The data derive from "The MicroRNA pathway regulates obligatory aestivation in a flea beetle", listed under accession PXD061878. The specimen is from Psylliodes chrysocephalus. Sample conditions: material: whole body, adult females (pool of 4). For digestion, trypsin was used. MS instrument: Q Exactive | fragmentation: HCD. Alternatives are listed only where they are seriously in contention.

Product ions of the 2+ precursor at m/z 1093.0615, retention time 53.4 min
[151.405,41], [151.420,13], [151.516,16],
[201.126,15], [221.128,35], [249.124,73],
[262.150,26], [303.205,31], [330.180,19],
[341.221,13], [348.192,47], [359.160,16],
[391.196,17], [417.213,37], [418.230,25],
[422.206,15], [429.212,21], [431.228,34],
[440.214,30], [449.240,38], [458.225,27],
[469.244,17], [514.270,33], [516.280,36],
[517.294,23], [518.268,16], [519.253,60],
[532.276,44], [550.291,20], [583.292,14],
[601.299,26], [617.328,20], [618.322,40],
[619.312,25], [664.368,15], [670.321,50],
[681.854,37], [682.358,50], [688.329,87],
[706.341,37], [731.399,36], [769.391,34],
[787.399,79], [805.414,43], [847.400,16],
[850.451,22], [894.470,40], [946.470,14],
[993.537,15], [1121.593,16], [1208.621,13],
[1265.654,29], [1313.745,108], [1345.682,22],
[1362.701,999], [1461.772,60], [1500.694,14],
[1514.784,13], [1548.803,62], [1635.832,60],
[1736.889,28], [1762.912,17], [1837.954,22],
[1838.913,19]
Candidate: TFVTTSSVPGSQVYLVQESR (99%)
PTMs: none; Elemental formula: C96H153N25O33; Precursor error: +1.0 ppm; Share of listed intensity explained: 69%; Backbone bonds with an ion: 17 of 19; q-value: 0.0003; Protein: Paramyosin (PSYICH_LOCUS13448, A0A9P0GES1); Location: 855-874; Observed mass: 2184.108 Da; Stretches of unproven order: T1-F2, S19-R20
What each peak is:
ion	m/z
int(VT)	201.126
a(2)	221.128
b(2)	249.124
y(2)	262.150
b(3)-H2O	330.180
int(LVQ)	341.221
b(3)	348.192
y(3)	391.196
b(4)-H2O	431.228
b(4)	449.240
int(PGSQV)	469.244
y(4)	519.253
b(5)-H2O	532.276
b(5)	550.291
y(5)-NH3	601.299
y(5)	618.322
b(6)-H2O	619.312
y(12)²⁺	681.854
y(12)²⁺+i	682.358
b(7)-H2O	706.341
y(6)	731.399
b(8)-H2O	805.414
y(7)	894.470
y(8)	993.537
y(9)	1121.593
y(10)	1208.621
y(11)	1265.654
y(12)-NH3	1345.682
y(12)	1362.701
y(13)	1461.772
y(14)	1548.803
y(15)	1635.832
y(16)	1736.889